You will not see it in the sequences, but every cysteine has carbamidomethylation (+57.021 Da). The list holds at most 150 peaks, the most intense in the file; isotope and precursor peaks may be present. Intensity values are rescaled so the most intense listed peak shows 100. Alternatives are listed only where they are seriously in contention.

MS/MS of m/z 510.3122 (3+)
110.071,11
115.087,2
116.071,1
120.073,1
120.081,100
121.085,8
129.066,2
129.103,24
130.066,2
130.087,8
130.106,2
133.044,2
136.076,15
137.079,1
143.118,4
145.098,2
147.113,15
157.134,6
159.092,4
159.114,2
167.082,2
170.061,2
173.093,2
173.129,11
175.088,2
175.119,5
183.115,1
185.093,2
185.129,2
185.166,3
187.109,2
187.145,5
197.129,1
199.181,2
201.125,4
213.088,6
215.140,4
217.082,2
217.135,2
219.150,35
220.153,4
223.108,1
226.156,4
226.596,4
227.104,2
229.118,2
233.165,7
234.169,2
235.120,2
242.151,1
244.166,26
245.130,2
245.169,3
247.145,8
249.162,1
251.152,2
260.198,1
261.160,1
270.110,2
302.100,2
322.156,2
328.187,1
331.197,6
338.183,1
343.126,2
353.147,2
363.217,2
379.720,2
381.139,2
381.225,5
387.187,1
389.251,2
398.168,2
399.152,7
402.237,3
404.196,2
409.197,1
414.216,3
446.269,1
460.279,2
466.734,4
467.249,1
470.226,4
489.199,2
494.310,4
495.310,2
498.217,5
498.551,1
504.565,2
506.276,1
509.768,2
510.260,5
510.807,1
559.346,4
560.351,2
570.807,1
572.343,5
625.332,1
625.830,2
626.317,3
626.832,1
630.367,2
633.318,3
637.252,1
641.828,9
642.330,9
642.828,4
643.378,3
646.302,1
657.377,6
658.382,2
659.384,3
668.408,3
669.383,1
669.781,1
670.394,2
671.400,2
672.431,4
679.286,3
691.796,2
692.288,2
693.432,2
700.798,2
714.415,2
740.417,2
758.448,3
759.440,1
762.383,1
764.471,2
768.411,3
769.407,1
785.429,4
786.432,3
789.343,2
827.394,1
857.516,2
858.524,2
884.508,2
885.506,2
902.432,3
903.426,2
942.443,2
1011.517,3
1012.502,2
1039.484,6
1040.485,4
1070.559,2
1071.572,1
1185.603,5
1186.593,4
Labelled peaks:
120.081 F immonium
121.085 F immonium isotope
129.103 y1-18
130.087 y1-17
130.106 y1-18 isotope
147.113 y1
260.198 y2
379.720 b7^2+
460.279 y4
559.346 y5
560.351 y5 isotope
671.400 b6
672.431 y6
740.417 b7-18
858.524 y8
Ranking:
#1 KRPAFASVIVEALK: 0.90
Modifications: none | Formula: C71H121N19O18 | Calculated monoisotopic mass: 1527.9137 Da | Intensity explained: 28% | Bond coverage: 7 of 13 | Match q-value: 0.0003 | Measured neutral mass: 1527.915 Da | Residues whose order the peaks leave open: K1-A6, E11-A12

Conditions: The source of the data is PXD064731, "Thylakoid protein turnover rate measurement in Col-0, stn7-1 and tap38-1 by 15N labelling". Species sampled: Arabidopsis thaliana. Recorded for this sample: strain: Col-0; genotype: wild type; treatment: 15N metabolic labelling. The protease here was trypsin. Fragmentation was carried out by HCD, with Orbitrap Exploris 240 as the instrument.